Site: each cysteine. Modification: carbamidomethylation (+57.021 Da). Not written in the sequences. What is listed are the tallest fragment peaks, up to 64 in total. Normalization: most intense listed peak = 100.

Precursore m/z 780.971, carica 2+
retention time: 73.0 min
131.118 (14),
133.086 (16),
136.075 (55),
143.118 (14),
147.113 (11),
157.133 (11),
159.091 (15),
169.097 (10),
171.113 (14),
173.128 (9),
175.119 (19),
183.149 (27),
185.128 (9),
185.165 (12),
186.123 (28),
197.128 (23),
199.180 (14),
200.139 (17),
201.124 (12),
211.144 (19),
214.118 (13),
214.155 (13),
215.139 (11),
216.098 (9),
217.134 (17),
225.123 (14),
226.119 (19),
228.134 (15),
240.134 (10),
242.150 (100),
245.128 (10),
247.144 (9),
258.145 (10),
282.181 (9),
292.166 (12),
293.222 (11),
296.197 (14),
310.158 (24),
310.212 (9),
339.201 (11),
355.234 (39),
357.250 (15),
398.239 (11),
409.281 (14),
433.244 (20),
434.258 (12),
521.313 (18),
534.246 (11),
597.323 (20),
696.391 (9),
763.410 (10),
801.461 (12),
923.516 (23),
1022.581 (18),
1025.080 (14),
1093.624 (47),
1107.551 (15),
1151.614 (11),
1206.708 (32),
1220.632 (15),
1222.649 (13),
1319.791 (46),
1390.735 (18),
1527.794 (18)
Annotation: 147.113 = y1; 434.258 = y4; 597.323 = y5; 696.391 = y6; 923.516 = y8; 1022.581 = y9; 1093.624 = y10; 1206.708 = y11; 1319.791 = y12; 242.150 = b2; 355.234 = b3; 225.123 = b2-NH3; 214.155 = a2; 398.239 = internal-IAVN; 136.075 = immonium Y
Suggested sequence: IQLIAVNIVYSLSK
ID confidence: 99%
Chemical formula: C73H125N17O20; Bond coverage: 9 of 13; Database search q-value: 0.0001; Source protein: SD01637p (Paip1, Q7K581); Residues: 396-409; Species: Drosophila melanogaster; Order not shown by the fragments: I1-Q2, N7-I8, S11-S13

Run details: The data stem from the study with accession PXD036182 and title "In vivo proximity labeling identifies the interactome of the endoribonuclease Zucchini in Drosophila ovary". Taxon: Drosophila melanogaster. Ovaries lysed in SDS, acetone precipitated, urea denatured, reduced, alkylated, trypsin digested; biotinylated peptides enriched on streptavidin beads and eluted with acetonitrile/TFA; label-free LC-MS/MS on Orbitrap Eclipse. Experimental condition: material: ovary; genotype: transgenic Zucchini-TurboID; treatment: bait: Zucchini-TurboID; extract: streptavidin-enriched biotinylated peptides. The enzyme used for digestion was trypsin. MS2 spectra: HCD, acquired on Orbitrap Eclipse.